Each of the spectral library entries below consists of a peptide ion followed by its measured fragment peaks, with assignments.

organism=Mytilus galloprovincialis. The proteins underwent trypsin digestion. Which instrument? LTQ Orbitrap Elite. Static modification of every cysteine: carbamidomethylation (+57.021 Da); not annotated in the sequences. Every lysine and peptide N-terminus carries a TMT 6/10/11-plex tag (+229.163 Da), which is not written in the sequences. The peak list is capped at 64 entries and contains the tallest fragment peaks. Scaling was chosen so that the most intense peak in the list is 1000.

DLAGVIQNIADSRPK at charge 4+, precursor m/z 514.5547
101.071(56) [immonium Q]
120.081(22)
149.897(20)
172.532(18)
180.086(18)
200.140(64) [int(NI-CO)]
200.893(23)
225.099(19)
226.083(29)
228.135(23) [int(NI)]
230.170(90) [intact tag]
243.110(32) [int(QN)]
246.117(18)
251.248(120)
255.262(138)
259.275(153)
284.361(23)
311.172(31)
326.816(20)
345.197(76) [b1]
353.116(20)
360.976(20)
376.277(23) [y1]
384.971(21)
401.235(34)
402.522(19)
430.288(49) [a2]
457.848(22)
458.282(149) [b2]
470.709(20)
473.329(156) [y2]
486.324(24)
501.325(35) [a3]
529.319(124) [b3]
558.342(61) [a4]
585.340(22)
586.341(1000) [b4]
625.324(24)
657.415(340) [a5]
659.552(22)
675.625(25)
681.675(23)
685.410(674) [b5]
726.332(25)
729.389(24)
755.047(28)
778.890(24)
797.461(25)
798.495(110) [b6]
814.460(38) [y5-NH3]
846.331(25)
878.139(25)
881.156(28)
885.499(28) [y6-NH3]
902.523(50) [y6]
927.748(22)
972.524(57)
974.516(37)
978.785(28)
1295.735(31)
1428.697(36)
1464.040(33)
1566.550(32)
1678.186(43)
Reliability: very high, 99%

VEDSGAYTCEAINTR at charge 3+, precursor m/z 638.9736
106.156(33)
110.071(49)
114.527(34)
133.043(91) [immonium C(cam)]
136.076(844) [immonium Y]
175.119(108) [y1]
192.810(36)
205.201(33)
230.170(109) [intact tag]
241.492(33)
253.242(134)
255.261(110)
258.156(77) [y2-H2O]
259.275(157)
262.084(37) [int(TC)]
290.081(61) [int(CE)]
295.969(34)
301.243(68) [a1]
305.112(41)
329.239(109) [b1]
340.643(32)
340.877(33)
361.117(76) [int(CEA)]
371.211(32)
371.683(35)
373.181(36) [y3-NH3]
376.275(51)
382.105(40)
390.209(108) [y3]
429.089(54)
458.282(92) [b2]
464.719(39)
469.239(39)
503.294(157) [y4]
534.431(50)
556.932(40)
573.308(260) [b3]
574.332(295) [y5]
580.964(39)
632.346(39) [a4]
633.729(41)
660.337(111) [b4]
685.359(69) [y6-H2O]
689.366(106) [a5]
693.283(61)
699.349(57) [b5-H2O]
703.375(306) [y6]
717.361(783) [b5]
752.325(45)
757.671(41)
760.405(522) [a6]
771.747(41)
788.399(1000) [b6]
792.961(48)
827.724(46)
845.395(48) [y7-H2O]
863.402(453) [y7]
923.461(122) [a7]
951.454(129) [b7]
964.453(433) [y8]
1038.495(77)
1052.500(60) [b8]
1402.279(54)
1441.831(60)
Reliability: very high, 99%

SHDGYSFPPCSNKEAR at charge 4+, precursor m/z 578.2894
110.071(150) [immonium H]
116.071(76)
120.081(294) [immonium F]
136.075(377) [immonium Y]
153.539(64)
175.119(227) [y1]
187.822(66)
207.113(117)
230.170(436) [intact tag]
246.157(107) [y2]
248.181(102)
251.247(736)
255.261(807)
259.275(1000)
313.093(60)
317.202(120) [b1]
377.354(59)
444.310(143)
454.262(141) [b2]
472.299(71)
475.135(65)
486.243(79)
569.287(192) [b3]
595.812(113) [y8^2]
626.311(263) [b4]
634.706(59)
694.354(84)
696.070(61)
761.376(199) [a5]
767.050(83)
777.949(74)
789.372(87) [b5]
799.712(68)
858.397(288) [b6-H2O]
859.166(75)
877.410(91)
941.508(75)
961.422(72)
995.481(124)
997.579(87)
1006.456(84)
1033.488(81)
1034.492(338)
1093.560(208) [y7]
1108.990(84)
1114.542(85)
1130.544(151)
1132.554(170)
1182.779(84)
1190.608(474) [y8]
1287.666(110) [y9]
1298.008(81)
1321.659(99)
1345.554(86)
1361.205(93)
1432.479(95)
1458.178(87)
1520.147(85)
1530.387(93)
1552.505(93)
1611.238(109)
1703.066(114)
1739.450(131)
1833.777(124)
Reliability: very high, 99%